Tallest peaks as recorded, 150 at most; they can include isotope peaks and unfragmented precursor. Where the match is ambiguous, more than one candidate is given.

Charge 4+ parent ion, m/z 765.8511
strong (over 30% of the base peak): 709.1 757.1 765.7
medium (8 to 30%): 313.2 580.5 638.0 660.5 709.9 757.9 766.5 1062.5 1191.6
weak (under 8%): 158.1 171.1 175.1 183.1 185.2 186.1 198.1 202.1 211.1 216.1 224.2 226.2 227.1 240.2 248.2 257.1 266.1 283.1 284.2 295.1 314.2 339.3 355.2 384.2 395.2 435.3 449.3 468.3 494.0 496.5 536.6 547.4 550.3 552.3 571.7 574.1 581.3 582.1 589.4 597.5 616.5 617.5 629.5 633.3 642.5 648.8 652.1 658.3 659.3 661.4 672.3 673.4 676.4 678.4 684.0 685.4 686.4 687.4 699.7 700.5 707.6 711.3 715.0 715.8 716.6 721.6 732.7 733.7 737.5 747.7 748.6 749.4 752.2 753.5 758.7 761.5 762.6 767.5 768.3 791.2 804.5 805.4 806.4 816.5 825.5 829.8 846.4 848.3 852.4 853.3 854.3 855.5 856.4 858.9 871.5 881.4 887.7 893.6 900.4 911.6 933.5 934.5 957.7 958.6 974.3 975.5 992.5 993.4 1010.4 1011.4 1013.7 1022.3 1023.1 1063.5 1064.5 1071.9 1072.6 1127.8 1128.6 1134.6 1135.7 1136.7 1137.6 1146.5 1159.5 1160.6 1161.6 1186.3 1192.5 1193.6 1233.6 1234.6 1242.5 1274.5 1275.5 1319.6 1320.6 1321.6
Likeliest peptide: QSNASSDVEVEEK(+8)ETSVSK(+8)EDTDHEEK(+8)
ID confidence: very strong, 99%
Modifications: a heavy SILAC label on K13, a heavy SILAC label on K19 and a heavy SILAC label on K27 | Molecular formula: C103[13C]18H194N28[15N]6O57 | Cleavages seen: 8 of 26 | Species: Homo sapiens | Precursor neutral mass: 3059.375 Da | Residues whose order the peaks leave open: Q1-S2, N3-A4, S5-V8, V10-V17, S18-K19, D21-D23, H24-K27
Peak labels:
m/z 313.2: b3-NH3
m/z 1136.7: y19++
m/z 992.5: y8-H2O
m/z 1071.9: y18++
m/z 673.4: b7-NH3
m/z 887.7: y23+++
m/z 1013.7: y17-H2O++
m/z 550.3: y4
m/z 1010.4: y8
m/z 1233.6: y10
m/z 216.1: b2
m/z 881.4: y7
m/z 1234.6: y10 M+1
m/z 993.4: y8-H2O M+1
m/z 1011.4: y8 M+1

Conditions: The biological source of the sample is Homo sapiens. Instrument for these spectra: Orbitrap Fusion. MS2 resolution: low (0.5 m/z tolerance).